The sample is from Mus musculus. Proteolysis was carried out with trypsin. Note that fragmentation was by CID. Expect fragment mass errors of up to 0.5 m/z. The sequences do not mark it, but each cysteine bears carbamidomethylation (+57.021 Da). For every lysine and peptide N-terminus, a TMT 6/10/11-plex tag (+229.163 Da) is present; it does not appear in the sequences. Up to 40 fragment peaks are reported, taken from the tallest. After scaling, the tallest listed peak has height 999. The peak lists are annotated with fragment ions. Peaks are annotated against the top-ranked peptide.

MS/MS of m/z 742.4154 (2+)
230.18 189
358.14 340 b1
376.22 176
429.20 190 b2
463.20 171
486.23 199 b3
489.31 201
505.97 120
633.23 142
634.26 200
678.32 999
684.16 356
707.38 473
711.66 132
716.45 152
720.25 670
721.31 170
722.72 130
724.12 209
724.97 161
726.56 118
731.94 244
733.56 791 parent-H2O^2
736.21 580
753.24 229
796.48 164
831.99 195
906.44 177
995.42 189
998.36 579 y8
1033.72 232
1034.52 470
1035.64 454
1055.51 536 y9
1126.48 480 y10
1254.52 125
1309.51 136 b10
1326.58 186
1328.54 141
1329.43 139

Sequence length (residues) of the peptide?
11 residues.

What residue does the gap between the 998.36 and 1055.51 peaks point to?
Taking the difference yields 57.15, in agreement with glycine (G), residue mass 57.02.

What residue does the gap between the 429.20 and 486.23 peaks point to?
The separation is 57.03, consistent with glycine (G) at residue mass 57.02.

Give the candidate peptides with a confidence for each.
1. QAGPTPQTWIR (prob. 98%)

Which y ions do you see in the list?
y8, y9 and y10.